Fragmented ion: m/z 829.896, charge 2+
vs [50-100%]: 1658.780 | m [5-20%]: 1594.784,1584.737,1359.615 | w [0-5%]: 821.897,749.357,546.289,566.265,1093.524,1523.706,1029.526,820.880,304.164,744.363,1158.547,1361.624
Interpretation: [Carbamidomethyl]-NKHEAM[Oxidation]ITDLEER - 0.35 or other - 0.65
Fragment annotation:
y2 304.164
y4 546.289
y9 1093.524
y11 1359.615
y12^2 744.363
b4 566.265
y9-CH4SO 1029.526
prec-H2O^2 820.880
prec 1658.780

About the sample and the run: Sample source (organism): Mus musculus. Digestion of the proteins employed trypsin. Spectra were recorded on Q Exactive HF using CID fragmentation.